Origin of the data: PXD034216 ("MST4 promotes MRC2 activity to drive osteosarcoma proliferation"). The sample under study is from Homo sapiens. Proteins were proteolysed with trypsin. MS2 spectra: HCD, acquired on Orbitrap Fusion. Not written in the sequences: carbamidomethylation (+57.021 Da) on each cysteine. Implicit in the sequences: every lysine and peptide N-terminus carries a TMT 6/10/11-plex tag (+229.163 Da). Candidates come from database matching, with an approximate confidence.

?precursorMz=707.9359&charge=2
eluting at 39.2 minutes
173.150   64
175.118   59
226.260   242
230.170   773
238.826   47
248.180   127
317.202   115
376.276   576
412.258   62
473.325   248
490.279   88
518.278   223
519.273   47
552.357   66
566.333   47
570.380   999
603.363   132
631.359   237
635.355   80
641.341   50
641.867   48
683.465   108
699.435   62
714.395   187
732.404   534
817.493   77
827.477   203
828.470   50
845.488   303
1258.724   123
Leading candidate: SSNLTLPPK (0.99)
PTMs: only the fixed ones | Theoretical neutral mass: 1413.8597 Da | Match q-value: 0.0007 | From protein: Tripeptidyl-peptidase 2 (TPP2, P29144) | Residues: 936-944 | Order not fixed by the main ion series: S2-N3
Identified fragments: {"tag ion": 230.170, "b1": 317.202, "y1": 376.276, "y2": 473.325, "a3": 490.279, "b3": 518.278, "y3": 570.380, "a4": 603.363, "b4": 631.359, "y4": 683.465, "prec-NH3 2+": 699.435, "b5-H2O": 714.395, "b5": 732.404, "a6": 817.493, "b6-H2O": 827.477, "b6-NH3": 828.470, "b6": 845.488}